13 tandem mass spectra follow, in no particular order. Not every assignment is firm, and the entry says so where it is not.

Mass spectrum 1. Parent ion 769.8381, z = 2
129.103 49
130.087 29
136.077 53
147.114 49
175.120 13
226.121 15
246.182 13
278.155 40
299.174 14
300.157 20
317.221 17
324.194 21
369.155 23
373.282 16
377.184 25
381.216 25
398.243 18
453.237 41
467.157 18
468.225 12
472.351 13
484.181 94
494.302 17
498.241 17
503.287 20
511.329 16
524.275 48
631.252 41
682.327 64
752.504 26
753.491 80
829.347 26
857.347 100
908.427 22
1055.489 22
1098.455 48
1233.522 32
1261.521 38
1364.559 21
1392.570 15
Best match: RN(-17.03)DDFPEPSGYMK
Conf.: medium, 70%
Annotated peaks:
129.103 49 y_1-18
130.087 29 y_1-17
136.077 53 imm(Y)
147.114 49 y_1
175.120 13 n/a
226.121 15 n/a
246.182 13 n/a
278.155 40 y_2
299.174 14 n/a
300.157 20 n/a
317.221 17 n/a
324.194 21 n/a
369.155 23 b_3
373.282 16 n/a
377.184 25 n/a
381.216 25 n/a
398.243 18 n/a
453.237 41 n/a
467.157 18 b_4-17
468.225 12 n/a
472.351 13 n/a
484.181 94 b_4
494.302 17 n/a
498.241 17 y_4
503.287 20 n/a
511.329 16 n/a
524.275 48 n/a
631.252 41 b_5
682.327 64 y_6
752.504 26 n/a
753.491 80 n/a
829.347 26 a_7
857.347 100 b_7
908.427 22 y_8
1055.489 22 y_9
1098.455 48 b_10
1233.522 32 a_11
1261.521 38 b_11
1364.559 21 y_12-18
1392.570 15 b_12

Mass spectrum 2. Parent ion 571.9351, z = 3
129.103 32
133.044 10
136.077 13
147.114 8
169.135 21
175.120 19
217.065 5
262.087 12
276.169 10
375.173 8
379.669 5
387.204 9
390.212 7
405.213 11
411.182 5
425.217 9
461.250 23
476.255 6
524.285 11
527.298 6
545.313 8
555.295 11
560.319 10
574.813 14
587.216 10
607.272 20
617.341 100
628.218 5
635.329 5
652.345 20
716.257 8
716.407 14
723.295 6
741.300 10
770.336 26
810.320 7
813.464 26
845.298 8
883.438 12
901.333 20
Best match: IC(+57.02)HTNN(+0.98)C(+57.02)PVGVASQR
Conf.: low, 50%
Other contenders: IC(+57.02)HTN(+0.98)NC(+57.02)PVGVASQR (low, 45%)
These differ only in where the modification sits.
Annotated peaks (best match):
129.103 32 n/a
133.044 10 imm(C(cam))
136.077 13 n/a
147.114 8 n/a
169.135 21 n/a
175.120 19 y_1
217.065 5 n/a
262.087 12 n/a
276.169 10 n/a
375.173 8 n/a
379.669 5 n/a
387.204 9 n/a
390.212 7 y_3
405.213 11 n/a
411.182 5 b_3
425.217 9 n/a
461.250 23 y_4
476.255 6 n/a
524.285 11 n/a
527.298 6 n/a
545.313 8 n/a
555.295 11 n/a
560.319 10 y_5
574.813 14 n/a
587.216 10 n/a
607.272 20 n/a
617.341 100 y_6
628.218 5 n/a
635.329 5 n/a
652.345 20 n/a
716.257 8 n/a
716.407 14 y_7
723.295 6 b_6-18
741.300 10 b_6
770.336 26 b_14^2
810.320 7 n/a
813.464 26 y_8
845.298 8 n/a
883.438 12 n/a
901.333 20 b_7

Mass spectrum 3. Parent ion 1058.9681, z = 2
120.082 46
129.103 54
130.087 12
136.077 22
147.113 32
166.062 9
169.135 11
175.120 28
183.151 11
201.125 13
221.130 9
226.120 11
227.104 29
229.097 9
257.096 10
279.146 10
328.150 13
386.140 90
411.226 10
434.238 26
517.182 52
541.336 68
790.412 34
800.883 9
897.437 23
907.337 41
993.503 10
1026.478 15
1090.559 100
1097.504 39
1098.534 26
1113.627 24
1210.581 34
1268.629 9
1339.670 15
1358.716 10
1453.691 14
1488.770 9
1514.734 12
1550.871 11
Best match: C(+39.99)IEMFNEIAENKEDYTK
Conf.: medium, 75%
Annotated peaks:
120.082 46 imm(F)
129.103 54 y_1-18
130.087 12 y_1-17
136.077 22 imm(Y)
147.113 32 y_1
166.062 9 n/a
169.135 11 n/a
175.120 28 n/a
183.151 11 n/a
201.125 13 n/a
221.130 9 n/a
226.120 11 n/a
227.104 29 n/a
229.097 9 n/a
257.096 10 b_2
279.146 10 n/a
328.150 13 n/a
386.140 90 b_3
411.226 10 y_3
434.238 26 n/a
517.182 52 b_4
541.336 68 n/a
790.412 34 n/a
800.883 9 y_13^2
897.437 23 y_7
907.337 41 b_7
993.503 10 n/a
1026.478 15 y_8
1090.559 100 n/a
1097.504 39 n/a
1098.534 26 n/a
1113.627 24 n/a
1210.581 34 n/a
1268.629 9 n/a
1339.670 15 n/a
1358.716 10 n/a
1453.691 14 y_12
1488.770 9 n/a
1514.734 12 n/a
1550.871 11 n/a

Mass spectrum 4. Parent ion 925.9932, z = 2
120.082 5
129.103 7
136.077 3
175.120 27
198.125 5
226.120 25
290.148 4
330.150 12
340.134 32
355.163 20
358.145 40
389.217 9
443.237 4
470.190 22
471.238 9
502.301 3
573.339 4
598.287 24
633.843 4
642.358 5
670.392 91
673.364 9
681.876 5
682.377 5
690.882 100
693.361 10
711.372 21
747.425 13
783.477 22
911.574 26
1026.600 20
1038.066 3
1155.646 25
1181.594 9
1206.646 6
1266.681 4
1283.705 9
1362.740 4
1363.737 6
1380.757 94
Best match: C(+39.99)TILPQEDKIPAIVDR
Conf.: medium, 70%
Annotated peaks:
120.082 5 n/a
129.103 7 n/a
136.077 3 n/a
175.120 27 y_1
198.125 5 int PQ-28
226.120 25 int PQ
290.148 4 y_2
330.150 12 a_3
340.134 32 b_3-18
355.163 20 int PQE
358.145 40 b_3
389.217 9 y_3
443.237 4 n/a
470.190 22 int PQED
471.238 9 n/a
502.301 3 y_4
573.339 4 y_5
598.287 24 int PQEDK
633.843 4 y_11-17^2
642.358 5 y_11^2
670.392 91 y_6
673.364 9 n/a
681.876 5 y_12-18^2
682.377 5 y_12-18^2+i
690.882 100 y_12^2
693.361 10 n/a
711.372 21 int PQEDKI
747.425 13 y_13^2
783.477 22 y_7
911.574 26 y_8
1026.600 20 y_9
1038.066 3 n/a
1155.646 25 y_10
1181.594 9 b_10
1206.646 6 n/a
1266.681 4 y_11-17
1283.705 9 y_11
1362.740 4 y_12-18
1363.737 6 y_12-17
1380.757 94 y_12

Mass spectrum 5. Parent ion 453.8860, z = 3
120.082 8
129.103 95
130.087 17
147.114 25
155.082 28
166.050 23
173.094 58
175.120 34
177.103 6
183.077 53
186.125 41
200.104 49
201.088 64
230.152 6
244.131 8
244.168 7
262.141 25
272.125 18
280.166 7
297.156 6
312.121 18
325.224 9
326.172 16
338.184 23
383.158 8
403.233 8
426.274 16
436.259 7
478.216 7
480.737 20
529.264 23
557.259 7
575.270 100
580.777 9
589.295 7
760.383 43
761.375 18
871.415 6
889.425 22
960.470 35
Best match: AQAEAEGKPSES(+27.99)K
Conf.: fairly high, 90%
Annotated peaks:
120.082 8 n/a
129.103 95 y_1-18
130.087 17 y_1-17
147.114 25 y_1
155.082 28 n/a
166.050 23 n/a
173.094 58 int AE-28
175.120 34 n/a
177.103 6 n/a
183.077 53 b_2-17
186.125 41 int GK
200.104 49 b_2
201.088 64 int AE
230.152 6 n/a
244.131 8 y_2-18
244.168 7 n/a
262.141 25 y_2
272.125 18 int AEA
280.166 7 n/a
297.156 6 n/a
312.121 18 n/a
325.224 9 n/a
326.172 16 n/a
338.184 23 n/a
383.158 8 b_4-17
403.233 8 n/a
426.274 16 n/a
436.259 7 n/a
478.216 7 y_4
480.737 20 y_9^2
529.264 23 n/a
557.259 7 y_5-18
575.270 100 y_5
580.777 9 y_11^2
589.295 7 n/a
760.383 43 y_7
761.375 18 n/a
871.415 6 y_8-18
889.425 22 y_8
960.470 35 y_9

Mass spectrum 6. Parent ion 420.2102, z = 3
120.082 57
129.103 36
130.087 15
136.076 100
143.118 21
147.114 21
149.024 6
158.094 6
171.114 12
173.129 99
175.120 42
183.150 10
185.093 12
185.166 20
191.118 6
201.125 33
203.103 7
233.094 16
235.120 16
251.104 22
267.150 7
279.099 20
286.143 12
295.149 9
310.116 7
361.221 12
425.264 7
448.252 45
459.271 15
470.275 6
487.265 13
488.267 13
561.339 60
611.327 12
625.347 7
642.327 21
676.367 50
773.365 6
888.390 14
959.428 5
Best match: SLVADMGN(+0.98)HVSK
Conf.: fairly high, 95%
Annotated peaks:
120.082 57 n/a
129.103 36 y_1-18
130.087 15 y_1-17
136.076 100 n/a
143.118 21 n/a
147.114 21 y_1
149.024 6 n/a
158.094 6 n/a
171.114 12 n/a
173.129 99 a_2
175.120 42 n/a
183.150 10 n/a
185.093 12 n/a
185.166 20 n/a
191.118 6 n/a
201.125 33 b_2
203.103 7 n/a
233.094 16 n/a
235.120 16 n/a
251.104 22 n/a
267.150 7 n/a
279.099 20 n/a
286.143 12 int VAD
295.149 9 n/a
310.116 7 int GN(+0.98)H
361.221 12 n/a
425.264 7 n/a
448.252 45 n/a
459.271 15 n/a
470.275 6 y_4
487.265 13 n/a
488.267 13 n/a
561.339 60 n/a
611.327 12 n/a
625.347 7 n/a
642.327 21 y_6
676.367 50 n/a
773.365 6 y_7
888.390 14 y_8
959.428 5 y_9

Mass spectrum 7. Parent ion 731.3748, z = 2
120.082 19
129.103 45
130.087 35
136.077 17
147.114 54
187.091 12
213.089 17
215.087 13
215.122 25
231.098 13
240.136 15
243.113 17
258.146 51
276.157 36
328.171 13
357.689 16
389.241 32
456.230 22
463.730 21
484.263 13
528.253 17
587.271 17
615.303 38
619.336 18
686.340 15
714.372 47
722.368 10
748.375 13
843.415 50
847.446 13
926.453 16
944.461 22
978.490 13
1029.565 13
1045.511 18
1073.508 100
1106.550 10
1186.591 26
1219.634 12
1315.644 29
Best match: unassigned

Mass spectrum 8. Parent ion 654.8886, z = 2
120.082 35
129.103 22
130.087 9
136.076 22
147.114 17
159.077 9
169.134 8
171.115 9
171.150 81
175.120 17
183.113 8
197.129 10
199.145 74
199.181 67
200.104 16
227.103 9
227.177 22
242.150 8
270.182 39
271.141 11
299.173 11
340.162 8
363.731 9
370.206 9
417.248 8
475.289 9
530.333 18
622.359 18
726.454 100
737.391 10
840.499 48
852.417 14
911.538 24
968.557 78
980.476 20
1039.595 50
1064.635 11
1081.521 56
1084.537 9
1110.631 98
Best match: VVAAGANPVLIT(+27.99)R
Conf.: fairly high, 90%
Annotated peaks:
120.082 35 n/a
129.103 22 n/a
130.087 9 n/a
136.076 22 n/a
147.114 17 n/a
159.077 9 n/a
169.134 8 int PV-28
171.115 9 int VA
171.150 81 a_2
175.120 17 y_1
183.113 8 n/a
197.129 10 int PV
199.145 74 b_2
199.181 67 int LI-28
200.104 16 int AAG
227.103 9 n/a
227.177 22 int LI
242.150 8 int VAA
270.182 39 b_3
271.141 11 int AAGA
299.173 11 int VAAG
340.162 8 int GANP
363.731 9 y_6^2
370.206 9 n/a
417.248 8 y_3
475.289 9 n/a
530.333 18 y_4
622.359 18 n/a
726.454 100 y_6
737.391 10 n/a
840.499 48 y_7
852.417 14 n/a
911.538 24 y_8
968.557 78 y_9
980.476 20 n/a
1039.595 50 y_10
1064.635 11 n/a
1081.521 56 n/a
1084.537 9 n/a
1110.631 98 y_11

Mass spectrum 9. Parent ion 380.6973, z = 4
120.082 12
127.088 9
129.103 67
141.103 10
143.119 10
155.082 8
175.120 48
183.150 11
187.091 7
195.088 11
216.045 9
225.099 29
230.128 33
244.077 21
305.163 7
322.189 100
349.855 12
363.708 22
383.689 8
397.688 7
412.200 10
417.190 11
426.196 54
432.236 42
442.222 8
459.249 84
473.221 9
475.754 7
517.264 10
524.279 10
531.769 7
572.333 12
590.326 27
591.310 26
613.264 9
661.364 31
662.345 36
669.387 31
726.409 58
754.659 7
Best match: M(+15.99)NT(-18.01)KPSHGPIHFR
Conf.: medium, 65%
Annotated peaks:
120.082 12 imm(F)
127.088 9 int GP-28
129.103 67 n/a
141.103 10 n/a
143.119 10 n/a
155.082 8 int GP
175.120 48 y_1
183.150 11 n/a
187.091 7 n/a
195.088 11 int HG
216.045 9 n/a
225.099 29 int SH
230.128 33 y_3^2
244.077 21 b_2-18
305.163 7 y_2-17
322.189 100 y_2
349.855 12 y_9^3
363.708 22 y_6^2
383.689 8 n/a
397.688 7 b_7^2
412.200 10 n/a
417.190 11 b_8-18^2
426.196 54 b_8^2
432.236 42 y_7^2
442.222 8 y_3-17
459.249 84 y_3
473.221 9 b_4
475.754 7 y_8^2
517.264 10 n/a
524.279 10 y_9^2
531.769 7 n/a
572.333 12 y_4
590.326 27 n/a
591.310 26 n/a
613.264 9 n/a
661.364 31 n/a
662.345 36 n/a
669.387 31 y_5
726.409 58 y_6
754.659 7 n/a

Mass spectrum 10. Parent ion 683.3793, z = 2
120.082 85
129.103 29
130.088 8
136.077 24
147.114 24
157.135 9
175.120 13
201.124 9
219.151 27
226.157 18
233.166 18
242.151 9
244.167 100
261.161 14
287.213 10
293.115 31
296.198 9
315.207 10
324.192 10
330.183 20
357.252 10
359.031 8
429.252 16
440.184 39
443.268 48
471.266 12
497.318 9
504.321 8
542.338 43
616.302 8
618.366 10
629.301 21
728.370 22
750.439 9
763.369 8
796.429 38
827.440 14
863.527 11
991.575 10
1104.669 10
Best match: VFD(-18.01)IIYEFIPK
Conf.: fairly high, 85%
Annotated peaks:
120.082 85 imm(F)
129.103 29 y_1-18
130.088 8 y_1-17
136.077 24 imm(Y)
147.114 24 y_1
157.135 9 n/a
175.120 13 n/a
201.124 9 n/a
219.151 27 a_2
226.157 18 y_2-18
233.166 18 n/a
242.151 9 n/a
244.167 100 y_2
261.161 14 n/a
287.213 10 n/a
293.115 31 n/a
296.198 9 n/a
315.207 10 n/a
324.192 10 int D(-18.01)II
330.183 20 n/a
357.252 10 y_3
359.031 8 n/a
429.252 16 n/a
440.184 39 int YEF
443.268 48 n/a
471.266 12 int FD(-18.01)II
497.318 9 n/a
504.321 8 y_4
542.338 43 n/a
616.302 8 n/a
618.366 10 n/a
629.301 21 n/a
728.370 22 n/a
750.439 9 n/a
763.369 8 n/a
796.429 38 y_6
827.440 14 n/a
863.527 11 n/a
991.575 10 n/a
1104.669 10 n/a

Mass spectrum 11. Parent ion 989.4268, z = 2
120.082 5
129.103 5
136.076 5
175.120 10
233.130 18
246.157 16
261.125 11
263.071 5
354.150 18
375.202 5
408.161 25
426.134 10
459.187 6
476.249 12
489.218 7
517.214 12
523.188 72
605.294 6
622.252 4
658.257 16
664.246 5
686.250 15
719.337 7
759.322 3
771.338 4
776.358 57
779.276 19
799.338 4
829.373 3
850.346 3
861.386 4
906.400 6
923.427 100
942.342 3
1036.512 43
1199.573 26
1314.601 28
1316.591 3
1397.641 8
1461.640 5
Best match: C(+39.99)LPYM(+15.99)DYIFGNETEAR
Conf.: medium, 75%
Annotated peaks:
120.082 5 imm(F)
129.103 5 n/a
136.076 5 imm(Y)
175.120 10 y_1
233.130 18 int PY-28
246.157 16 y_2
261.125 11 int PY
263.071 5 int M(+15.99)D
354.150 18 b_3
375.202 5 y_3
408.161 25 int PYM(+15.99)
426.134 10 int YM(+15.99)D
459.187 6 n/a
476.249 12 y_4
489.218 7 a_4
517.214 12 b_4
523.188 72 int PYM(+15.99)D
605.294 6 y_5
622.252 4 n/a
658.257 16 n/a
664.246 5 b_5
686.250 15 int PYM(+15.99)DY
719.337 7 y_6
759.322 3 n/a
771.338 4 n/a
776.358 57 y_7
779.276 19 b_6
799.338 4 int PYM(+15.99)DYI
829.373 3 n/a
850.346 3 n/a
861.386 4 y_14^2
906.400 6 y_8-17
923.427 100 y_8
942.342 3 b_7
1036.512 43 y_9
1199.573 26 y_10
1314.601 28 y_11
1316.591 3 n/a
1397.641 8 y_12-64
1461.640 5 y_12

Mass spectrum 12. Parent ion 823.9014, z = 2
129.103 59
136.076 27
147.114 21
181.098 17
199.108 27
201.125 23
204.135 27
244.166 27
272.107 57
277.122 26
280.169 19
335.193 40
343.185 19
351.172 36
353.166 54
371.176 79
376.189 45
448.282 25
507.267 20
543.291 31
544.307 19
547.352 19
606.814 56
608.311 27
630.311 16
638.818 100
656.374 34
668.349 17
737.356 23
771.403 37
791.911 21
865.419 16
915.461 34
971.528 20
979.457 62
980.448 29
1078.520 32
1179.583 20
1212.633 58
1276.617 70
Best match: C(+39.99)KVPTVNQETGVM(+15.99)GK
Conf.: medium, 75%
Annotated peaks:
129.103 59 y_1-18
136.076 27 n/a
147.114 21 y_1
181.098 17 int PT-18
199.108 27 int PT
201.125 23 int TV
204.135 27 y_2
244.166 27 n/a
272.107 57 b_2
277.122 26 n/a
280.169 19 n/a
335.193 40 n/a
343.185 19 a_3
351.172 36 y_3
353.166 54 b_3-18
371.176 79 b_3
376.189 45 n/a
448.282 25 n/a
507.267 20 y_5
543.291 31 n/a
544.307 19 n/a
547.352 19 n/a
606.814 56 y_12-64^2
608.311 27 y_6
630.311 16 y_12-17^2
638.818 100 y_12^2
656.374 34 n/a
668.349 17 b_6
737.356 23 y_7
771.403 37 n/a
791.911 21 n/a
865.419 16 y_8
915.461 34 y_9-64
971.528 20 n/a
979.457 62 y_9
980.448 29 n/a
1078.520 32 y_10
1179.583 20 y_11
1212.633 58 y_12-64
1276.617 70 y_12

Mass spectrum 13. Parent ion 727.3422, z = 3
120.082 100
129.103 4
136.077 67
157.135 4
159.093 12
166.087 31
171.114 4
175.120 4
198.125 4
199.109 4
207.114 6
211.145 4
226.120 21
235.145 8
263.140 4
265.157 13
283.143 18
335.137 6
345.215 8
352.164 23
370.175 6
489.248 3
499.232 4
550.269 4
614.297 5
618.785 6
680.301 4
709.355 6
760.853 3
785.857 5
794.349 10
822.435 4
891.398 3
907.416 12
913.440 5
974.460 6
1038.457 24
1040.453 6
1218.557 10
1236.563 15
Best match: FSQM(+15.99)FHLMPTPQGSFYVF
Conf.: fairly high, 85%
Annotated peaks:
120.082 100 imm(F)
129.103 4 n/a
136.077 67 imm(Y)
157.135 4 n/a
159.093 12 n/a
166.087 31 y_1
171.114 4 int PT-28
175.120 4 n/a
198.125 4 int PQ-28
199.109 4 int PT
207.114 6 a_2
211.145 4 n/a
226.120 21 int PQ
235.145 8 int YV-28
263.140 4 int YV
265.157 13 y_2
283.143 18 int PQG
335.137 6 n/a
345.215 8 n/a
352.164 23 n/a
370.175 6 int PQGS
489.248 3 n/a
499.232 4 n/a
550.269 4 n/a
614.297 5 n/a
618.785 6 b_10^2
680.301 4 n/a
709.355 6 n/a
760.853 3 n/a
785.857 5 n/a
794.349 10 n/a
822.435 4 n/a
891.398 3 n/a
907.416 12 b_7
913.440 5 n/a
974.460 6 b_8-64
1038.457 24 b_8
1040.453 6 n/a
1218.557 10 b_10-18
1236.563 15 b_10

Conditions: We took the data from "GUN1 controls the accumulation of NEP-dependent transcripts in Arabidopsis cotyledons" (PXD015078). Source organism: Arabidopsis thaliana. Soluble proteins from ground 6 DAS seedlings in HEPES buffer, short SDS-PAGE, in-gel trypsin digestion; nanoLC on a 40 cm C18 column, 60 min gradient, Q Exactive HF DDA (top 30). The protease here was trypsin.